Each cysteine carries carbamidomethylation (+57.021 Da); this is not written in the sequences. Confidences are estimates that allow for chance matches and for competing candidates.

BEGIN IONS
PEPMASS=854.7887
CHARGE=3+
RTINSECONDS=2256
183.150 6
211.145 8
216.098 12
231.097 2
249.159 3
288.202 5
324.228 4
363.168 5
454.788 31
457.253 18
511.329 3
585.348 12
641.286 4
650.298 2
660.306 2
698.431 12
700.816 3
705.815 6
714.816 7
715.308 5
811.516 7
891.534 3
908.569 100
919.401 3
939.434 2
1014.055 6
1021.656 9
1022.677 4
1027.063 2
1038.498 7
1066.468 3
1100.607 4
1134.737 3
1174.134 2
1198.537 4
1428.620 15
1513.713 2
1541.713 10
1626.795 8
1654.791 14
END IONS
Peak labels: 457.253 = y4 | 585.348 = y5 | 698.431 = y6 | 811.516 = y7 | 908.569 = y8 | 454.788 = y8(2+) | 1021.656 = y9 | 511.329 = y9(2+) | 1134.737 = y10 | 1027.063 = y18(2+) | 1100.607 = y19(2+) | 1174.134 = y20(2+) | 216.098 = b2 | 363.168 = b3 | 939.434 = b8 | 1038.498 = b9 | 1198.537 = b10 | 650.298 = b11(2+) | 1428.620 = b12 | 714.816 = b12(2+) | 1541.713 = b13 | 1654.791 = b14 | 641.286 = b11-18(2+) | 705.815 = b12-18(2+) | 1513.713 = a13 | 1626.795 = a14 | 183.150 = int(LP-28) | 211.145 = int(LP) | 231.097 = int(TE) | 324.228 = int(LLP)
Potential peptides:
1. TNFFGTRDVCTELLPLIKPQGR | firm
Mods: only the fixed ones | Calculated mass: 2561.3424 Da | Explained intensity: 90% | Bonds covered: 14 of 21 | Protein match: Carbonyl reductase [NADPH] 1 (CBR1, P16152) | Location: 113-134 | Species: Homo sapiens | Neutral mass: 2561.344 Da | Residues the ladder does not order: T1-N2, G5-D8, P19-R22

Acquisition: Sample from Homo sapiens. Sample details: material: cell lysate GST pull-down; extract: GST affinity purification, tryptic peptides. Digestion protease: trypsin. Spectra were recorded on Q Exactive using HCD fragmentation.